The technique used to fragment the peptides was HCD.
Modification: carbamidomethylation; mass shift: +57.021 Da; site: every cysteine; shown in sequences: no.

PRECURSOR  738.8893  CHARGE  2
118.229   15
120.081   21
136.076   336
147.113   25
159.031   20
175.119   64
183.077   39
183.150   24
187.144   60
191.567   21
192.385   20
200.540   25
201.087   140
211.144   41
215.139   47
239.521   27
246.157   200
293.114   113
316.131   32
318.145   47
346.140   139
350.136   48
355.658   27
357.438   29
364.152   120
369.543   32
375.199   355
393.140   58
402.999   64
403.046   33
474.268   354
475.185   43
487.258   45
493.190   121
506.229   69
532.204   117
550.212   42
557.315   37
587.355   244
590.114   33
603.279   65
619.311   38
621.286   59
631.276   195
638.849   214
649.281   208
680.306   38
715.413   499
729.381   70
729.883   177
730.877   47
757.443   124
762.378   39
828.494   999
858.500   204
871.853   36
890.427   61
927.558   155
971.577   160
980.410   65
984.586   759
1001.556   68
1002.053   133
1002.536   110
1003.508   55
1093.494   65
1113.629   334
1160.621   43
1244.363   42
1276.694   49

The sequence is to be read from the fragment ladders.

At charge 2+, a precursor m/z of 738.8893 gives a neutral mass of 1475.764 Da.

From the C-terminus, the y series, with water plus one proton (19.018) as its origin:
y1 175.119: +156.101 = R
y2 246.157: +71.038 = A
y3 375.199: +129.042 = E
y4 474.268: +99.069 = V
y5 587.355: +113.087 = L/I
y6 715.413: +128.058 = Q
y7 828.494: +113.081 = L/I
y8 927.558: +99.064 = V
y9 984.586: +57.028 = G
y10 1113.629: +129.043 = E
y11 1276.694: +163.065 = Y
Last y ion to MH+: 200.08 = perhaps A + E (order unknown)

b ions in order from the N-terminus, measured from a proton (1.007):
b2 201.087: +200.080 = perhaps A + E (order unknown)
b3 364.152: +163.065 = Y
b4 493.190: +129.038 = E
b5 550.212: +57.022 = G
b6 649.281: +99.069 = V
b7 762.378: +113.097 = L/I
b8 890.427: +128.049 = Q
b9 1003.508: +113.081 = L/I

These steps get as far as [200.080]YEGVLQLVEAR, leaving the gaps open. Any L could be I.

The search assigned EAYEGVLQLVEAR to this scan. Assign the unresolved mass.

200.080 = EA (calculated 200.080)
Its calculated mass is 1475.762 Da, and the precursor gives 1475.764.

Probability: 0.99
Fragment matches:
828.494 y7
984.586 y9
715.413 y6
375.199 y3
474.268 y4
136.076 immonium Y
1113.629 y10
587.355 y5
638.849 y11++
649.281 b6
246.157 y2
631.276 b6-H2O
729.883 p-H2O++
927.558 y8
201.087 b2
346.140 b3-H2O
493.190 b4
364.152 b3
532.204 b5-H2O
293.114 int(YE)
175.119 y1
890.427 b8
621.286 a6
1003.508 b9
1276.694 y11
350.136 int(YEG)
475.185 b4-H2O
550.212 b5
183.077 b2-H2O
762.378 b7
557.315 y10++